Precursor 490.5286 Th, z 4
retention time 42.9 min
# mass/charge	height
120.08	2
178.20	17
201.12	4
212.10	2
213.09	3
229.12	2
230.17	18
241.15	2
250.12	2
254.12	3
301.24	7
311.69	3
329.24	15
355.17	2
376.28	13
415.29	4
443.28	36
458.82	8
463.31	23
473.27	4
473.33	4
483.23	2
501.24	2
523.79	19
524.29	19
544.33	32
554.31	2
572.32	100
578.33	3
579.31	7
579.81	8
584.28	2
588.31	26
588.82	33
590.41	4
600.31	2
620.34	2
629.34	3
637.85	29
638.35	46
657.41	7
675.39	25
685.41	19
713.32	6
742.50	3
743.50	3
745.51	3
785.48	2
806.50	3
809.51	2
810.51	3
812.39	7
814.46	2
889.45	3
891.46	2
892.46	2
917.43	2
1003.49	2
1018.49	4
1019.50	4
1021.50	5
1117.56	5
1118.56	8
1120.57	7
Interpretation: (tmt)-VNEIVETNRPDSK(tmt) (secure)
Modifications: a TMT 6/10/11-plex tag on the N-terminus and a TMT 6/10/11-plex tag on K13
Explained intensity: 72%
Cleavages seen: 11 of 12
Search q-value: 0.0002
Precursor neutral mass: 1958.085 Da
Identified fragments: 376.28 = y1; 463.31 = y2; 578.33 = y3; 675.39 = y4; 473.27 = y6²⁺; 523.79 = y7²⁺; 588.31 = y8²⁺; 637.85 = y9²⁺; 329.24 = b1; 443.28 = b2; 572.32 = b3; 685.41 = b4; 814.46 = y5-NH3; 579.31 = y8-H2O²⁺; 554.31 = b3-H2O; 301.24 = a1; 415.29 = a2; 544.33 = a3; 657.41 = a4; 201.12 = internal VE-CO; 213.09 = internal PD; 229.12 = internal VE; 483.23 = internal NRPD; 501.24 = internal ETNR; 230.17 = cleaved tag; 524.29 = y7²⁺ M+1; 579.81 = y8-H2O²⁺ M+1; 588.82 = y8²⁺ M+1

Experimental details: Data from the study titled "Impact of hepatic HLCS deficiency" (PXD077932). The sample is from Mus musculus. The proteins were cleaved with trypsin. MS/MS on Orbitrap Fusion Lumos, fragmentation by HCD.